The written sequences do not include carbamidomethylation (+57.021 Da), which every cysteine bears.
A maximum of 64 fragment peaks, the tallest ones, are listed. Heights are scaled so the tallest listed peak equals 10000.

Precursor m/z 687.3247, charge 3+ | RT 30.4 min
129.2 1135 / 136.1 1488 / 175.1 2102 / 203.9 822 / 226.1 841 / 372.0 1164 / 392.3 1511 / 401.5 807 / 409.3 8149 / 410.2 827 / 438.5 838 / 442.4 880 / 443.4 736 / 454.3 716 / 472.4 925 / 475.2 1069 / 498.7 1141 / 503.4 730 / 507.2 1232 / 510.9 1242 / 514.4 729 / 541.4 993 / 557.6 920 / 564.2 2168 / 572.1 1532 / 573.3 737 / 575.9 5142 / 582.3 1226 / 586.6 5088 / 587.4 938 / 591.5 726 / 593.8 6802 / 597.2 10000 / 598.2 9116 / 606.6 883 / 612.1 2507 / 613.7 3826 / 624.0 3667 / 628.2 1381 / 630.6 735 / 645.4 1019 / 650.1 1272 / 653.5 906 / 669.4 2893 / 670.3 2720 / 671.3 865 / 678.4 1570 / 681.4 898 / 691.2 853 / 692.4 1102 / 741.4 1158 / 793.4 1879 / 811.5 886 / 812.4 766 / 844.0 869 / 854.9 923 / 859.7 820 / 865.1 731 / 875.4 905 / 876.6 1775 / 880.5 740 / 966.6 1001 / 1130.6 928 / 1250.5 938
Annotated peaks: 175.1 -> y1, 503.4 -> y4, 876.6 -> y7, 966.6 -> y17++, 226.1 -> b2, 811.5 -> b7, 507.2 -> b9++, 692.4 -> b6-H2O, 793.4 -> b7-H2O, 880.5 -> b8-H2O, 681.4 -> precursor-H2O+++, 136.1 -> Y immonium
Candidates, best first: {"KPSSFYTSNGDDEESKLR": 0.90}
Mods: none | Molecular formula: C87H134N24O34 | Calculated mass: 2058.9494 Da | Intensity explained: 13% | Neutral mass: 2058.952 Da | Residues the ladder does not order: S3-T7, S8-N9, G10-D11, D12-E14, S15-L17

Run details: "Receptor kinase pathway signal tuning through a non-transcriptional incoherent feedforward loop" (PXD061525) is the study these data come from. Sample source (organism): Arabidopsis thaliana. The study asks how CLE45 peptide signalling through the receptor kinase BAM3 regulates its downstream effector MAKR5 in Arabidopsis vascular development. MAKR5-GFP was immunoprecipitated from wild-type or bam3-2 backgrounds after mock or CLE45 treatment in three experiments (roots, seedlings, VISUAL-assay cotyledons). Interactors and MAKR5 phosphorylation were analysed by LC-MS/MS. Experimental condition: treatment: CLE45 peptide; material: roots; dose: 20 nM; time: 3 h treatment; extract: anti-GFP immunoprecipitate, gel lane 15-250 kDa. Proteolysis: trypsin. MS instrument: Orbitrap Fusion. Expect fragment mass errors of up to 0.5 m/z.